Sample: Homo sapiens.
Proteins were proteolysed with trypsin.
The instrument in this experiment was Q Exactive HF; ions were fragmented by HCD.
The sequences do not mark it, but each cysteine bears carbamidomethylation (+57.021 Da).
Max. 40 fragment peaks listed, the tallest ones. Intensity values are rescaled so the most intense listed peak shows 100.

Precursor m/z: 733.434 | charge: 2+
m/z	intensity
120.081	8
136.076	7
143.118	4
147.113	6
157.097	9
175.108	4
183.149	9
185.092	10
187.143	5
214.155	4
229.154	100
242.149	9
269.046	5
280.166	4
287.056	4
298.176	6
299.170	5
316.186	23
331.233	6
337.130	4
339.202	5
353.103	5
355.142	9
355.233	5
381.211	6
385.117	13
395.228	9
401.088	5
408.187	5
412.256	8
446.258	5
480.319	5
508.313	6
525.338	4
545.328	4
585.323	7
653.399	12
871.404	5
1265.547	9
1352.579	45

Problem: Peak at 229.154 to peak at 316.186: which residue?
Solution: With a residue mass of 87.032, serine (S) matches the gap of 87.032.

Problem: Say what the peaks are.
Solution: y2 +PL (229.154), y3 +S (316.186), b2 +QL (242.149), b3 +L (355.233), b4 +G (412.256), b5 +L (525.338), b6 +Q (653.399), y3-H2O (298.176), y6-H2O (585.323), b4-NH3 (395.228), b5-NH3 (508.313), a2 (214.155), internal-SP-CO (157.097), internal-SP (185.092), internal-GLQ (299.170), internal-LQP (339.202)

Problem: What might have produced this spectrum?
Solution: QLLGLQPISTVSPL
Reliability: 0.99
Lower-ranked matches: none found

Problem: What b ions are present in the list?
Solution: b2, b3, b4, b5 and b6.

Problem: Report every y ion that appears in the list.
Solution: y2 and y3.